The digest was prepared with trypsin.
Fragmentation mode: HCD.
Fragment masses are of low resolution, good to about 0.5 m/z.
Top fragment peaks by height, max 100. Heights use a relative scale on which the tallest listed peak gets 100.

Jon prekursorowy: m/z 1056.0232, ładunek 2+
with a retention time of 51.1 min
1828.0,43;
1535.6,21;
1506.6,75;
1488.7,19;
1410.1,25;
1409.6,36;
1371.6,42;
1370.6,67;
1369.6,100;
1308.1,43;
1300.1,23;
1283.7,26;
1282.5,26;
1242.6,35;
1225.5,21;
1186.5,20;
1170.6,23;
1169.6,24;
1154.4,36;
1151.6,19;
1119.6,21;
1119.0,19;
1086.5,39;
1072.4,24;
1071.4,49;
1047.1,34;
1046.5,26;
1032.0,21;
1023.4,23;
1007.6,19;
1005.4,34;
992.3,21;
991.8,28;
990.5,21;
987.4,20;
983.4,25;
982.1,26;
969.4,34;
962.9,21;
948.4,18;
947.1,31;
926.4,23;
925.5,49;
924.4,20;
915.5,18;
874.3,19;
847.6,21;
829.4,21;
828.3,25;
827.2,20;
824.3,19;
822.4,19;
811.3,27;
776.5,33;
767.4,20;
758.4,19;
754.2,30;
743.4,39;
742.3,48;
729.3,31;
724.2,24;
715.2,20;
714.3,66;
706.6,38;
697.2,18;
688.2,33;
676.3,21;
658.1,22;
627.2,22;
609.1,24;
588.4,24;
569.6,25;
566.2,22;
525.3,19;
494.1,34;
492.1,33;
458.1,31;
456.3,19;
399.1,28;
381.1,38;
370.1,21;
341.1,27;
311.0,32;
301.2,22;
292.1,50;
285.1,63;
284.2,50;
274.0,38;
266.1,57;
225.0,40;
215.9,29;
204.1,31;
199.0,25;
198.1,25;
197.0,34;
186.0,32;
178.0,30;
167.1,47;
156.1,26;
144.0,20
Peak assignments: -
Assignment: unidentified
Neutral mass: 2110.032 Da